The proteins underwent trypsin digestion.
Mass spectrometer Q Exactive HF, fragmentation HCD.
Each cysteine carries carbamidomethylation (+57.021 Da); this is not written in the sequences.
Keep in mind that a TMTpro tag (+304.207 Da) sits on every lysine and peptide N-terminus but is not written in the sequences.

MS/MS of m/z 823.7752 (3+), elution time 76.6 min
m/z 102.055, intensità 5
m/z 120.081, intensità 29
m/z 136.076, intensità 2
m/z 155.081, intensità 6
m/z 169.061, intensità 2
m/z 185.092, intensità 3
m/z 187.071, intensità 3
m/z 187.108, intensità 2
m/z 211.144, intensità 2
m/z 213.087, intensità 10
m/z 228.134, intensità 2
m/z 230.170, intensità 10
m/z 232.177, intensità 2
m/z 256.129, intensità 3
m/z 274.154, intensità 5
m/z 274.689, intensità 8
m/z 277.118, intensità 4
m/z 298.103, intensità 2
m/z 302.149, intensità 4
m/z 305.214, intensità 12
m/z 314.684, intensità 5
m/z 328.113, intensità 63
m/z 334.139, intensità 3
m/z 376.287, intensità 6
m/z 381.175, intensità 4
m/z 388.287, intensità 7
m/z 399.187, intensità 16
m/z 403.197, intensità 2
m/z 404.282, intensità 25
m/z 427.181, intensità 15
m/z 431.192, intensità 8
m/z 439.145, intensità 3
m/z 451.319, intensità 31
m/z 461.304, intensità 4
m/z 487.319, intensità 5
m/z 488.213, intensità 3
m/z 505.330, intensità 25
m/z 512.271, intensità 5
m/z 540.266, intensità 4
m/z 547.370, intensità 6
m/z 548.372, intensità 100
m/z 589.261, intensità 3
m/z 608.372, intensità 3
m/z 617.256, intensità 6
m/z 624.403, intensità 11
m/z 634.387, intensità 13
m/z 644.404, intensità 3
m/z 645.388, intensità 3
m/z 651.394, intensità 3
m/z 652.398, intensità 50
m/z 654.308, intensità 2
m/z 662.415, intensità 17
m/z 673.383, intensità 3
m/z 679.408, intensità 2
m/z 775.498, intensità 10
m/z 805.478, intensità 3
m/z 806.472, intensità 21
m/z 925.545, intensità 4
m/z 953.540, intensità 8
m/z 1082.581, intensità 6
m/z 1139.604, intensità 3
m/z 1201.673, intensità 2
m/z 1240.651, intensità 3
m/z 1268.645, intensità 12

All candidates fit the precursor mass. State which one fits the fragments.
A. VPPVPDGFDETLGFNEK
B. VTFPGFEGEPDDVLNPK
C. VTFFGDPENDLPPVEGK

Answer B: VTFPGFEGEPDDVLNPK. b and y ions matched in the spectrum: 2 for A, 14 for B and 4 for C.

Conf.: high
Marked peaks: Imm-E at 102.06 | Imm-F at 120.08 | internal PG at 155.08 | internal EG-H2O at 169.06 | internal PD-CO at 185.09 | internal EG at 187.07 | internal PD at 213.09 | internal LN at 228.13 | y2^2+ at 274.69 | internal FE at 277.12 | internal FPG at 302.15 | whole tag at 305.21 | internal PDD at 328.11 | internal GFE at 334.14 | a1 at 376.29 | internal TFPG at 403.20 | b1 at 404.28 | internal PDDV at 427.18 | internal PGFE at 431.19 | y1 at 451.32 | b2-H2O at 487.32 | internal PGFEG at 488.21 | b2 at 505.33 | internal PDDVL at 540.27 | y2 at 548.37 | internal PGFEGE at 617.26 | a3 at 624.40 | b3-H2O at 634.39 | y3-H2O at 644.40 | y3-NH3 at 645.39 | b3 at 652.40 | internal PDDVLN at 654.31 | y3 at 662.42 | y4 at 775.50 | b5 at 806.47 | a6 at 925.55 | b6 at 953.54 | b7 at 1082.58 | b8 at 1139.60 | y8 at 1201.67 | a9 at 1240.65 | b9 at 1268.65